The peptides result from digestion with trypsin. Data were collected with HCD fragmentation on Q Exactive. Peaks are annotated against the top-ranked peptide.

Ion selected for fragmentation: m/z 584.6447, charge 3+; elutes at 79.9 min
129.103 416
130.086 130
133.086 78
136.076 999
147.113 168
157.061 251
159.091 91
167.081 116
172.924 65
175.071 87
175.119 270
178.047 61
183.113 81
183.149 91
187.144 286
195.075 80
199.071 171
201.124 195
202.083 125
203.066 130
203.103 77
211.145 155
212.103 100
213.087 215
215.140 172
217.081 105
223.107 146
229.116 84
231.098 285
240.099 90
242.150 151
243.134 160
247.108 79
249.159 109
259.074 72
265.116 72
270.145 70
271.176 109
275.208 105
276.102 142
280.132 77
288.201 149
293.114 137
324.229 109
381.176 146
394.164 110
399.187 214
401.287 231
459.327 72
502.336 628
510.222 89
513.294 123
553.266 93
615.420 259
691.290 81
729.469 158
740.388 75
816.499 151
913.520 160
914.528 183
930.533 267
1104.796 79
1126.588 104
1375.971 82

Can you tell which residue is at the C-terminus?
Arginine, symbol R.

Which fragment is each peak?
175.119 → y1 +R
288.201 → y2 +L
401.287 → y3 +L
502.336 → y4 +T
615.420 → y5 +I
729.469 → y6 +N
816.499 → y7 +S
930.533 → y8 +N
203.066 → b2 +DS
271.176 → y2-NH3
913.520 → y8-NH3
399.187 → b4-H2O
691.290 → b6-H2O
175.071 → a2
394.164 → TEY internal
136.076 → imm Y
914.528 → y8-NH3 isotope

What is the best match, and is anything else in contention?
DSITEYLNSNITLLR
Reliability: 99%

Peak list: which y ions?
y1, y2, y3, y4, y5, y6, y7 and y8.